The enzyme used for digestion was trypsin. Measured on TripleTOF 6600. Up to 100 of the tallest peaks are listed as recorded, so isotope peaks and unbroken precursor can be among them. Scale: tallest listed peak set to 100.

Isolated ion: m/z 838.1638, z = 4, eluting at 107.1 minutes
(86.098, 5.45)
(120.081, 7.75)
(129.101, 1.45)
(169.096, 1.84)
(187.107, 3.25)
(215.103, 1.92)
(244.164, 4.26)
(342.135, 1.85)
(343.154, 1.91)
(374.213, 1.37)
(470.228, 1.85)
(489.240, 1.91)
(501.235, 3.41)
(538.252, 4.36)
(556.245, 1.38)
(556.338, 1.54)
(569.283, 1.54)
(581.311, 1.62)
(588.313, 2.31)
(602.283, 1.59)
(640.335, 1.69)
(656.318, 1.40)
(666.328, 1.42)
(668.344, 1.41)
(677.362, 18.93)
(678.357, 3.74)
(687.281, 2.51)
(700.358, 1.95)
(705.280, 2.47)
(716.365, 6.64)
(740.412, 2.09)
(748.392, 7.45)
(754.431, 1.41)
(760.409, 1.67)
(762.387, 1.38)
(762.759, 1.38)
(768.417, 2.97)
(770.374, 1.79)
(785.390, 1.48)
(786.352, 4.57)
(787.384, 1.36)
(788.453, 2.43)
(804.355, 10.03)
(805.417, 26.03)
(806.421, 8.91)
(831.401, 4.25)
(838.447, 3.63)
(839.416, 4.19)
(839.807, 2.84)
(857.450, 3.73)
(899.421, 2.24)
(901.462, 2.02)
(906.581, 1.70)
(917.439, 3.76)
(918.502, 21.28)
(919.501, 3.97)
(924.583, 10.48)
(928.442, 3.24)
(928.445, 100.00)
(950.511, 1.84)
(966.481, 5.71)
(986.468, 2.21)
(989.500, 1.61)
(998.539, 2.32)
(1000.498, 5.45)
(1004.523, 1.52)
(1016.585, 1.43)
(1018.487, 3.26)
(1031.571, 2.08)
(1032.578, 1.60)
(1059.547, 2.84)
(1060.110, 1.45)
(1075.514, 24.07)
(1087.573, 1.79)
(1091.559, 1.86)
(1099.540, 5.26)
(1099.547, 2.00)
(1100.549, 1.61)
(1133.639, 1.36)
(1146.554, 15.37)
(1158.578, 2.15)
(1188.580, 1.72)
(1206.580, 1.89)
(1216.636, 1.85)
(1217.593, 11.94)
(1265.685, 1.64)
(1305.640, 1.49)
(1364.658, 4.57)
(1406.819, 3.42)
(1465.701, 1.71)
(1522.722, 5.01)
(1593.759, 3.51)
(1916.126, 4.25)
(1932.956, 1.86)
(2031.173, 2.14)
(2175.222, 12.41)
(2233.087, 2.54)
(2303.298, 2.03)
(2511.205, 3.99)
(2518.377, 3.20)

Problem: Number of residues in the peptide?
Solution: Peptide length = 33 residues.

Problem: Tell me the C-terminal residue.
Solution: Arginine, i.e. R.

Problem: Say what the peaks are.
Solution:
86.098,immonium L/I
120.081,immonium F
169.096,PA internal
187.107,VD-CO internal
215.103,VD internal
374.213,y3
489.240,y4
588.313,y5
687.281,b7-H2O
705.280,b7
716.365,y6
786.352,b8-H2O
804.355,b8
831.401,y7
899.421,b9-H2O
917.439,b9
928.445,y8
966.481,y19++
1018.487,b10
1075.514,y9
1099.547,b11-H2O
1100.549,b11-H2O iso1
1146.554,y10
1216.636,b12
1217.593,y11
1364.658,y12
1465.701,y13
1522.722,y14
1593.759,y15
2233.087,y22

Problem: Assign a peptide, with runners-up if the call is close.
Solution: SAC(cam)TVDAVITVVDSPAVAAGTFAAFPDQVDAQR
Match probability: 99%